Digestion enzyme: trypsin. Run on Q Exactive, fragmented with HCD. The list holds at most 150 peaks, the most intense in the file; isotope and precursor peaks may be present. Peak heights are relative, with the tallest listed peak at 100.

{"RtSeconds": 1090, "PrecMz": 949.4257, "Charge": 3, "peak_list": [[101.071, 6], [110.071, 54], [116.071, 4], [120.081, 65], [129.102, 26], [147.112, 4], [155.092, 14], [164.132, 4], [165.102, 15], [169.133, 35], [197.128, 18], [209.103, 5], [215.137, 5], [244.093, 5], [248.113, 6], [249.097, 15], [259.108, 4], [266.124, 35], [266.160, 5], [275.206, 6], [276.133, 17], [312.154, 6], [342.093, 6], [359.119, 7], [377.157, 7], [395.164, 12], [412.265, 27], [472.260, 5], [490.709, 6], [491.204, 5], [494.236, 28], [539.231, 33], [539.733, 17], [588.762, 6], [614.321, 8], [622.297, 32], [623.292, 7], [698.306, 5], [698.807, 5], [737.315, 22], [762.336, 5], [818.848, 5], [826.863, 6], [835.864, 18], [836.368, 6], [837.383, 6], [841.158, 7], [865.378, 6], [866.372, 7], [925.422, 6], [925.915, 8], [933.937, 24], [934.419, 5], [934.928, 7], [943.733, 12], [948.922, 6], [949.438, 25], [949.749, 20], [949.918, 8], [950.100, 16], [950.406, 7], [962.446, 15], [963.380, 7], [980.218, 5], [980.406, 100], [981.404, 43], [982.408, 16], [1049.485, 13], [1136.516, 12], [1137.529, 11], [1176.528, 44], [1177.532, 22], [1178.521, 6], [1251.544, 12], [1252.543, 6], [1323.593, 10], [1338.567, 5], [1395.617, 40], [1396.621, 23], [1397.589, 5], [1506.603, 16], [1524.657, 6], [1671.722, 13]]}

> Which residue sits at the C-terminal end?
Lysine (K).

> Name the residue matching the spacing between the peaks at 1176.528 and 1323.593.
A residue mass of 147.068, that of phenylalanine (F), matches the observed gap of 147.065.

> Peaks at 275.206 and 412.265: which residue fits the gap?
The spacing of 137.059 matches histidine (H), whose residue mass is 137.059.

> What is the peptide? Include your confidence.
HQEVQDQDPVFQGSDSSGYQSDHKK (confident, 99%)

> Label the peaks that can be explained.
101.071 imm. Q, 110.071 imm. H, 120.081 imm. F, 129.102 y1-H2O, 147.112 y1, 169.133 int(PV-CO), 197.128 int(PV), 244.093 int(QD), 248.113 b2-H2O, 249.097 b2-NH3, 266.124 b2, 266.160 int(HK), 275.206 y2, 276.133 int(FQ), 312.154 int(DPV), 359.119 int(DQD), 377.157 b3-H2O, 395.164 b3, 412.265 y3, 490.709 b8²⁺, 494.236 b4, 539.231 b9²⁺, 539.733 b9²⁺ 13C, 588.762 b10²⁺, 614.321 y5, 622.297 b5, 698.306 y13²⁺, 698.807 y13²⁺ 13C, 737.315 b6, 762.336 y14²⁺, 826.863 y15-H2O²⁺, 835.864 y15²⁺, 836.368 y15²⁺ 13C, 837.383 a7, 865.378 b7, 925.422 y17-NH3²⁺, 933.937 y17²⁺, 943.733 precursor-NH3³⁺, 962.446 y8, 963.380 b8-NH3, 980.406 b8, 981.404 b8 13C, 982.408 b8 13C2, 1049.485 y9, 1136.516 y10, 1137.529 y10 13C, 1176.528 b10, 1177.532 b10 13C, 1251.544 y11, 1252.543 y11 13C, 1323.593 b11, 1338.567 y12, 1395.617 y13, 1396.621 y13 13C